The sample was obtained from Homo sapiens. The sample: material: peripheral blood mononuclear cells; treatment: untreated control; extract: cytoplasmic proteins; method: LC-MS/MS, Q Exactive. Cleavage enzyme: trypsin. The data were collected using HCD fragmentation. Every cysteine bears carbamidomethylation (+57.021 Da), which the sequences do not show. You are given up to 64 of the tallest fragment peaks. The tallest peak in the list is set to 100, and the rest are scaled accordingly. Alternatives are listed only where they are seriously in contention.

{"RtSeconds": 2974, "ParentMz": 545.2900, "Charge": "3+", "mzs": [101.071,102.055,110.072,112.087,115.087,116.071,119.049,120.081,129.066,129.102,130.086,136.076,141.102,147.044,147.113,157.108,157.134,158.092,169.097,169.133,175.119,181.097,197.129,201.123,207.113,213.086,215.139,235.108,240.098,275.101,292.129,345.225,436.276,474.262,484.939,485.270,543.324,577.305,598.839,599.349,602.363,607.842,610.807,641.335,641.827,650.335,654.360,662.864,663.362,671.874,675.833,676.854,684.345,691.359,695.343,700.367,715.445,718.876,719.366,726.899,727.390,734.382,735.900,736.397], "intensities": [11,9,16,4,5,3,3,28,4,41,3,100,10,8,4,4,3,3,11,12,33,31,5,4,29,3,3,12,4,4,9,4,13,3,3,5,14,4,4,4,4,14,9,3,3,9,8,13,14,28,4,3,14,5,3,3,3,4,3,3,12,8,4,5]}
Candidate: YQQEVDRIKEAVR (fairly high, 90%)
Modified residues: none | Elemental formula: C70H116N22O23 | Measured neutral mass: 1632.848 Da | Order taken from the database: V5-D6, A11-V12
Assignments:
m/z 175.119: y1
m/z 345.225: y3
m/z 474.262: y4
m/z 602.363: y5
m/z 715.445: y6
m/z 436.276: y7 2+
m/z 543.324: y9 2+
m/z 607.842: y10 2+
m/z 671.874: y11 2+
m/z 735.900: y12 2+
m/z 292.129: b2
m/z 157.108: y1-H2O
m/z 158.092: y1-NH3
m/z 485.270: y8-NH3 2+
m/z 598.839: y10-H2O 2+
m/z 662.864: y11-H2O 2+
m/z 663.362: y11-NH3 2+
m/z 726.899: y12-H2O 2+
m/z 727.390: y12-NH3 2+
m/z 275.101: b2-NH3
m/z 101.071: Q immonium
m/z 102.055: E immonium
m/z 112.087: R-NH3 immonium
m/z 136.076: Y immonium
m/z 736.397: y12 2+ isotope